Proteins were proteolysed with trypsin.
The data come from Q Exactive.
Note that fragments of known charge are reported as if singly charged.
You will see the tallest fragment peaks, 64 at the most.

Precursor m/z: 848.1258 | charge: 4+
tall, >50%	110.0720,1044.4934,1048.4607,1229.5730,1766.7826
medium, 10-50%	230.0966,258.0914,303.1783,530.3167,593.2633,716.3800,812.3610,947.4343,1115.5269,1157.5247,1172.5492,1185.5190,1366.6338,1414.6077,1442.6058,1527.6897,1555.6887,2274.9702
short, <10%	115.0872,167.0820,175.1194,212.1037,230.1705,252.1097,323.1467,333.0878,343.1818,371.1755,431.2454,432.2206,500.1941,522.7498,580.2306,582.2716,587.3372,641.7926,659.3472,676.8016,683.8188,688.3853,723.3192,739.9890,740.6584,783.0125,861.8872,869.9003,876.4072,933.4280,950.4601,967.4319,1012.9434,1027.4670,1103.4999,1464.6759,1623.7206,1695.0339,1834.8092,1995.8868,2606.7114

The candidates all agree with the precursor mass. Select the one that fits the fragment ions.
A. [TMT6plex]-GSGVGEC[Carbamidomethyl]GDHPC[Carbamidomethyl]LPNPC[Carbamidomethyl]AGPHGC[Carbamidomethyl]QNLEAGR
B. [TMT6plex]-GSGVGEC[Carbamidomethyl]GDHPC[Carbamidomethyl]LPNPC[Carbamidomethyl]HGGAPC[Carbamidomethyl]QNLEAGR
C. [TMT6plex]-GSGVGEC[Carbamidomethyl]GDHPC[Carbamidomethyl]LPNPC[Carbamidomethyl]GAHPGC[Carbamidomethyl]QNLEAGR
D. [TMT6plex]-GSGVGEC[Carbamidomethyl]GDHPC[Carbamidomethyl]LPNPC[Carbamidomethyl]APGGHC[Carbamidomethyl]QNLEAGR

B.

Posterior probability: 0.99
Labelled peaks: 175.12 [y1], 303.18 [y3], 432.22 [y4], 659.35 [y6], 947.43 [y8], 1044.49 [y9], 522.75 [y9(2+)], 1115.53 [y10], 1172.55 [y11], 1229.57 [y12], 1366.63 [y13], 683.82 [y13(2+)], 1623.72 [y15], 812.36 [y15(2+)], 1834.81 [y17], 431.25 [b3], 530.32 [b4], 587.34 [b5], 716.38 [b6], 876.41 [b7], 933.43 [b8], 1048.46 [b9], 1185.52 [b10], 593.26 [b10(2+)], 641.79 [b11(2+)], 1442.61 [b12], 1555.69 [b13], 1766.78 [b15], 739.99 [b19(3+)], 2274.97 [b20], 1027.47 [y9-17], 688.39 [a6], 1157.52 [a10], 1414.61 [a12], 1527.69 [a13], 212.10 [int PN], 230.10 [int PC[Carbamidomethyl]-28], 252.11 [int HGG], 258.09 [int PC[Carbamidomethyl]], 323.15 [int HGGA], 333.09 [int C[Carbamidomethyl]GD], 371.18 [int PC[Carbamidomethyl]L], 500.19 [int PC[Carbamidomethyl]QN], 580.23 [int PC[Carbamidomethyl]HGGA], 582.27 [int PC[Carbamidomethyl]LPN], 110.07 [immonium H], 230.17 [tag ion]